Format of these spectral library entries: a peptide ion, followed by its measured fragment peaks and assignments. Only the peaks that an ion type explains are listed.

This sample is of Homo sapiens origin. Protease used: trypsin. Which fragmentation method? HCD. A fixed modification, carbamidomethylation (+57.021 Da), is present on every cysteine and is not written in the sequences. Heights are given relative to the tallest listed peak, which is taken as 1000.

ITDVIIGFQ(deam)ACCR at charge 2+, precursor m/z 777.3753
(120.081 93) Imm-F
(175.119 81) y1
(187.107 114) internal-DV-CO
(187.144 111) a2
(215.103 66) internal-DV
(215.138 185) b2
(217.081 69) internal-TD
(227.176 75) internal-II
(312.155 254) b3-H2O
(316.149 290) internal-TDV
(328.187 86) internal-DVI
(330.165 537) b3
(401.239 384) a4
(429.234 593) b4
(514.322 104) a5
(542.317 185) b5
(566.216 104) y4
(695.257 116) y5
(842.325 160) y6
(899.349 1000) y7
(1012.432 806) y8
(1125.516 412) y9
(1339.610 115) y11
Confidence: 0.99

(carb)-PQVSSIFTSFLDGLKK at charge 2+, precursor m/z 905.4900
(120.081 415) Imm-F
(129.103 305) y1-H2O
(130.087 97) y1-NH3
(141.066 170) b1
(147.113 179) y1
(171.113 98) internal-GL
(200.140 94) internal-QV-CO
(201.123 114) internal-SI
(228.134 135) internal-QV
(241.129 111) a2
(269.125 1000) b2
(340.198 111) a3
(368.194 508) b3
(437.215 94) b4-H2O
(445.316 256) y4
(455.223 191) b4
(637.329 130) b6-H2O
(890.501 123) y8-NH3
(907.534 122) y8
(1008.581 186) y9
(1155.641 372) y10
(1268.733 157) y11
(1355.762 220) y12
(1442.800 410) y13
(1541.858 115) y14
(1542.850 146) y14 isotope
Confidence: 0.99